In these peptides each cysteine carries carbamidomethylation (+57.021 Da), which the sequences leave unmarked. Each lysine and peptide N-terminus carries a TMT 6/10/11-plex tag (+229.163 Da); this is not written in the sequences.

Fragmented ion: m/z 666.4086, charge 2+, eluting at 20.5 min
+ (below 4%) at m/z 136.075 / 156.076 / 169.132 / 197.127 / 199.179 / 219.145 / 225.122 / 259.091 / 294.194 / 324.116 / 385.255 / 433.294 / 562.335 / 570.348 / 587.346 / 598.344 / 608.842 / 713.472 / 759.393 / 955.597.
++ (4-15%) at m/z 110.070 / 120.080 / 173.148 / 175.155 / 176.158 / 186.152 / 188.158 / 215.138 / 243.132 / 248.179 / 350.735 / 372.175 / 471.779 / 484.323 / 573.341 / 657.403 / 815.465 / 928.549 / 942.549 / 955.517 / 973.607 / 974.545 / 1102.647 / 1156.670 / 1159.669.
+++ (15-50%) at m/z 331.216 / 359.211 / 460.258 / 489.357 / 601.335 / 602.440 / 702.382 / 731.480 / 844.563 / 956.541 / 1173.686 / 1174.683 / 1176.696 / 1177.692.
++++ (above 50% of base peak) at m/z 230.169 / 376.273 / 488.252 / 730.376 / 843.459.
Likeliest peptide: Q[Deamidated]EIEILK, 0.70; or EELELLK, 0.30
Neutral mass: 1330.803 Da
Annotation, taking the likeliest candidate: 215.138 (internal EI-CO), 225.122 (internal EI-H2O), 230.169 (cleaved tag), 243.132 (internal EI), 331.216 (a1), 359.211 (b1), 372.175 (internal EIE), 376.273 (y1), 460.258 (a2), 488.252 (b2), 489.357 (y2), 573.341 (a3), 601.335 (b3), 602.440 (y3), 657.403 (precursor-H2O^2), 702.382 (a4), 713.472 (y4-H2O), 730.376 (b4), 731.480 (y4), 815.465 (a5), 843.459 (b5), 844.563 (y5), 928.549 (a6), 955.597 (y6-H2O), 956.541 (b6), 973.607 (y6)

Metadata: Proteins were digested with trypsin. Peptide fragmentation: HCD.